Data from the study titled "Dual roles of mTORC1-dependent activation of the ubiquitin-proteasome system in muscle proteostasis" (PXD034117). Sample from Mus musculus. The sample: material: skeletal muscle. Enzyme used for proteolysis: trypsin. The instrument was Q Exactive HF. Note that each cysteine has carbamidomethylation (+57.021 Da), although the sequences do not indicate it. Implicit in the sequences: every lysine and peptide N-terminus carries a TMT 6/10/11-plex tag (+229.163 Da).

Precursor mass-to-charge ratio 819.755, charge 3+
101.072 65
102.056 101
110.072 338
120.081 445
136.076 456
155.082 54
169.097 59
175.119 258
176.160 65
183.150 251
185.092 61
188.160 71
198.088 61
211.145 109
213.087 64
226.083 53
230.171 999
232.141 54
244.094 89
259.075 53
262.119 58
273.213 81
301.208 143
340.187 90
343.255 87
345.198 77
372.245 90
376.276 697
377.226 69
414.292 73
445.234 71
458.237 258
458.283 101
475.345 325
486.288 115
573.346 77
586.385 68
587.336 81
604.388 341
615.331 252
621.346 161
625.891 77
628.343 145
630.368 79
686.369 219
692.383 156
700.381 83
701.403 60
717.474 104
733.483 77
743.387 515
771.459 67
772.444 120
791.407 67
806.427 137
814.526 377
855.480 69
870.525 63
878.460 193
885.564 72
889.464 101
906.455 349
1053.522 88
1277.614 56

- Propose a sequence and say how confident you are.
  1. AANEAGYFNEEM[Oxidation]APIEVK (99%)

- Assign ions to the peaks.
  376.28 (y1); 475.35 (y2); 604.39 (y3); 717.47 (y4); 814.53 (y5); 885.56 (y6); 301.21 (b1); 372.25 (b2); 486.29 (b3); 615.33 (b4); 686.37 (b5); 743.39 (b6); 906.46 (b7); 1053.52 (b8); 273.21 (a1); 587.34 (a4); 878.46 (a7); 169.10 (AP internal); 183.15 (PI-CO internal); 211.15 (PI internal); 226.08 (NE-H2O internal); 244.09 (NE internal); 262.12 (FN internal); 340.19 (PIE internal); 102.06 (imm E); 120.08 (imm F); 136.08 (imm Y); 230.17 (cleaved tag)
Probable co-eluting peptide: DLYANTVLSGGTTM[Oxidation]YPGIADR (3+, m/z 820.75): 175.12 (y1); 458.28 (b2); 621.35 (b3); 628.34 (y6); 692.38 (b4); 791.41 (y7); 806.43 (b5)